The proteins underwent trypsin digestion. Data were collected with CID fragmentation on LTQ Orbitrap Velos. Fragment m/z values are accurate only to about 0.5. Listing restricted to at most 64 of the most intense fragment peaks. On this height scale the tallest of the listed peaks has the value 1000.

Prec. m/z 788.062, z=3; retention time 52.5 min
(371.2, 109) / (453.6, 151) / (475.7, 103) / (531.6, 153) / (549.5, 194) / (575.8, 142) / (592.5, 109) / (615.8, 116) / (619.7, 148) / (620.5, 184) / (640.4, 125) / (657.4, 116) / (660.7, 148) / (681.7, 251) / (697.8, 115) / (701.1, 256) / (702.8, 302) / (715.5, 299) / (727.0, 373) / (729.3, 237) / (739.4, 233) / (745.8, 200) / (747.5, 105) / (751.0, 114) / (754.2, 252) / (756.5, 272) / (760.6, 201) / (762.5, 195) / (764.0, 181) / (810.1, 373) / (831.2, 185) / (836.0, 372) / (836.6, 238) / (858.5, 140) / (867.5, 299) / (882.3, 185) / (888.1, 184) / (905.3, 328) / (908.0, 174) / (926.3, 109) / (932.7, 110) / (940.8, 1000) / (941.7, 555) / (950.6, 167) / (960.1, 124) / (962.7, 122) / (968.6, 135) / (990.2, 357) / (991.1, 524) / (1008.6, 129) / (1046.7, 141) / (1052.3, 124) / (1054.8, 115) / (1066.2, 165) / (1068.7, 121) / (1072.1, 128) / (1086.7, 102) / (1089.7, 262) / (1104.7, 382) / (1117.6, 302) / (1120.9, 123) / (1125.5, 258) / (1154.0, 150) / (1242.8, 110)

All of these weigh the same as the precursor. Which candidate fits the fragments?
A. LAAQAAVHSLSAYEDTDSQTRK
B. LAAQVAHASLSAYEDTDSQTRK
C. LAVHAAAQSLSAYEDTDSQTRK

Best fit: B
Count of matched b and y ions: 13 for A, 16 for B and 12 for C.

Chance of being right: 99%
Ion assignments: y8 (950.6) | y8++ (475.7) | y11++ (657.4) | y12++ (701.1) | y15++ (836.6) | y16++ (905.3) | y17++ (940.8) | y18++ (990.2) | y20++ (1089.7) | y20+++ (727.0) | y21++ (1125.5) | b8 (762.5) | b10 (962.7)